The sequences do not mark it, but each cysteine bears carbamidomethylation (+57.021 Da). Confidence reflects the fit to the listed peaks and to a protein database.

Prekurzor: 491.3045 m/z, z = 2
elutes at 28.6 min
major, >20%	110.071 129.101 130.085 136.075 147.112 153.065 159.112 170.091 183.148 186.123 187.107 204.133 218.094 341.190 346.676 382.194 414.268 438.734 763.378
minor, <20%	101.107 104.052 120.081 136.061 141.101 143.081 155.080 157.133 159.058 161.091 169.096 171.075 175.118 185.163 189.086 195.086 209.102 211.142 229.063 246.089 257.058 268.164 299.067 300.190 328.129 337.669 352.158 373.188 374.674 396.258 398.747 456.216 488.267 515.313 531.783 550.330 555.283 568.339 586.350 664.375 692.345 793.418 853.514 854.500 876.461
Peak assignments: 101.11 = a1+ | 129.10 = y1-H2O+ | 130.09 = y1-NH3+ | 147.11 = y1+ | 169.10 = b2-NH3+ | 186.12 = b2+ | 187.11 = y2-NH3+ | 204.13 = y2+ | 268.16 = int GPL | 300.19 = y3-NH3+ | 396.26 = b4+ | 398.75 = y8++ | 414.27 = y4+ | 515.31 = y5+ | 550.33 = b6-H2O+ | 568.34 = b6+ | 586.35 = y6+ | 853.51 = y9+
Putative IDs:
  KGPLATPIGK [99%]
Calculated mass: 980.6019 Da; Precursor error: -7.6 ppm; Cleavages seen: 7 of 9; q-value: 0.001; From protein: Isocitrate dehydrogenase [NAD] subunit 2, mitochondrial (DASC09_009100, A0AAV5QGK1); Neutral mass: 980.594 Da; Order taken from the database: P3-L4, P7-I8

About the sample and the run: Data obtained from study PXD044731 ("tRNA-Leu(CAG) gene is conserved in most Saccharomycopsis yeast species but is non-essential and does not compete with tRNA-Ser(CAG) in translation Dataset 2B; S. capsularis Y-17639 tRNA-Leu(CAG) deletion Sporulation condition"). Organism of origin: Saccharomycopsis capsularis. Sample details: strain: NRRL Y-17639; genotype: tRNA-Leu(CAG) deletion; material: cells; treatment: sporulation condition; medium: YM agar; time: 24 days at 25 °C. Digestion was done with trypsin. Fragmentation by HCD; spectra measured on Q Exactive.